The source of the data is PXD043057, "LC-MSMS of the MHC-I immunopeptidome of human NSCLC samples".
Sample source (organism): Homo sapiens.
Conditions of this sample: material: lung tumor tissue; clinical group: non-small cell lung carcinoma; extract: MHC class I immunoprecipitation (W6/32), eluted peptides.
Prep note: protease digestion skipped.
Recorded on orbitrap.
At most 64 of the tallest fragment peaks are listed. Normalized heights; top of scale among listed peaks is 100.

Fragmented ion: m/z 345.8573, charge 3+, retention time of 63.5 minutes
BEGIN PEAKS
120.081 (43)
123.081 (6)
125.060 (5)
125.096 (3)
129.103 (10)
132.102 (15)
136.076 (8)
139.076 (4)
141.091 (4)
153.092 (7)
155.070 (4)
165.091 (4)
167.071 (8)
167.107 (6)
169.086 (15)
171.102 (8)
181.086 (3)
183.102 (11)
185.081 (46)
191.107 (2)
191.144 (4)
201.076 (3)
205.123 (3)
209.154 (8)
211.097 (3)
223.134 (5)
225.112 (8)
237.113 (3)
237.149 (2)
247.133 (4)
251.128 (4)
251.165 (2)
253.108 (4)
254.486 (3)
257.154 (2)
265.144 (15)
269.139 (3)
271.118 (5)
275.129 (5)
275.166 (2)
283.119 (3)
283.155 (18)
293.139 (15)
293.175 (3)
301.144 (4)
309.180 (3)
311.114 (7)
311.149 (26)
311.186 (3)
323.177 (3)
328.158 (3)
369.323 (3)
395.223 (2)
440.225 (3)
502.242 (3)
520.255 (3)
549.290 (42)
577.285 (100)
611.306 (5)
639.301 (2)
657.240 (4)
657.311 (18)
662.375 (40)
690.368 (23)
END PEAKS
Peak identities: 132.10 y1 +L | 247.13 y2 +D | 311.19 b3 +GPR | 440.23 b4 +E | 577.29 b5 +H | 690.37 b6 +I | 395.22 b7 2+ +V | 293.18 b3-H2O | 549.29 a5 | 662.38 a6
Likeliest peptide: GPREHIVDL
How sure: 99%
Mods: none
Molecular formula: C45H74N14O14
Calculated mass: 1034.5509 Da
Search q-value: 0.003
From protein: EGF-containing fibulin-like extracellular matrix protein 1 (EFEMP1, Q12805)
Organism: Homo sapiens